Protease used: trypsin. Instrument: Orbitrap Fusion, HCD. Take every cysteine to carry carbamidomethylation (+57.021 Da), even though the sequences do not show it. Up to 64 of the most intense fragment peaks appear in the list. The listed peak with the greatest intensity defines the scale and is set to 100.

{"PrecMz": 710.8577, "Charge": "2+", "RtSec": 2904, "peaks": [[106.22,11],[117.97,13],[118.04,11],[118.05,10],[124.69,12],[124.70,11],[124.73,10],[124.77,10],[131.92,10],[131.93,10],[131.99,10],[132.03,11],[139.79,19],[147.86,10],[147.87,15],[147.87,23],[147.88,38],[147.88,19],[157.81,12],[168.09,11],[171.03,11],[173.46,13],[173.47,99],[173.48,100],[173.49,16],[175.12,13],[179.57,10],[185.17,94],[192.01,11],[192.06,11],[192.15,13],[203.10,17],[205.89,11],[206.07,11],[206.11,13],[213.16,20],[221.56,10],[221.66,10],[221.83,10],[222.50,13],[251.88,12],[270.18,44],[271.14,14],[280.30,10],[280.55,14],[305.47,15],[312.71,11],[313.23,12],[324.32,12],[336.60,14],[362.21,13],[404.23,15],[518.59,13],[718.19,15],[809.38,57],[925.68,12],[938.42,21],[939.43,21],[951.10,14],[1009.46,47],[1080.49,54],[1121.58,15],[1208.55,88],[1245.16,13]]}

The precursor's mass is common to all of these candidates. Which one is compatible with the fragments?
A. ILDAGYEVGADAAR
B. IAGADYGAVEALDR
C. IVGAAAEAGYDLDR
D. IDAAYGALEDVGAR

The answer is C. b and y ions matched to peaks: 1 for A, 1 for B, 8 for C and 2 for D.

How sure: 99%
Identified fragments:
175.12,y1
809.38,y7
938.42,y8
1009.46,y9
1080.49,y10
1208.55,y12
213.16,b2
270.18,b3
185.17,a2
271.14,int GAAA
939.43,y8 isotope